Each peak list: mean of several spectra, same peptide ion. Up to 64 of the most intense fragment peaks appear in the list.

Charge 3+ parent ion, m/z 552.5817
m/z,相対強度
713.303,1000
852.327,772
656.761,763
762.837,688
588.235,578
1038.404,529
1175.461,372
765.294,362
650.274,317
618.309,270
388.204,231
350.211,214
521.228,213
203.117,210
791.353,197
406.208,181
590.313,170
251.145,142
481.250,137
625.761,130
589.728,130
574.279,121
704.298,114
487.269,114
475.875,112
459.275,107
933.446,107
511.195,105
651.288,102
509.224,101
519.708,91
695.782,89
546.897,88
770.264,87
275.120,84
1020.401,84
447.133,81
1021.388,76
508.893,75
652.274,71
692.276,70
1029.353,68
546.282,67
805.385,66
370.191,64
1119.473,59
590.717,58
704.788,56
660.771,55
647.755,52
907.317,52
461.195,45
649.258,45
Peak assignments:
mz,ion
406.208,y3
521.228,y4
650.274,y5
765.294,y6
852.327,y7
1038.404,y8
519.708,y8^2
1175.461,y9
588.235,y9^2
656.761,y10^2
713.303,y11^2
475.875,y11^3
762.837,y12^2
508.893,y12^3
481.250,b4
618.309,b5
625.761,b10^2
1020.401,y8-H2O
1021.388,y8-NH3
511.195,y8-NH3^2
647.755,y10-H2O^2
704.298,y11-H2O^2
704.788,y11-NH3^2
203.117,a2
590.313,a5
546.897,parent-NH3^3
251.145,internal LH
275.120,internal HH
350.211,internal VLH
388.204,internal LHH
447.133,internal SDED
461.195,internal HHW
487.269,internal VLHH
574.279,internal LHHW
509.224,y12^3 13C
651.288,y5 13C
Interpretation: MVLHHWSDEDC[+57.0215]VK
Certainty: 0.99
Formula: C71H106N20O22S2 | Monoisotopic mass: 1654.7232 Da | Explained intensity: 86% | Bond coverage: 10 of 12

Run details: Taxonomy: Zea mays. These are CID spectra.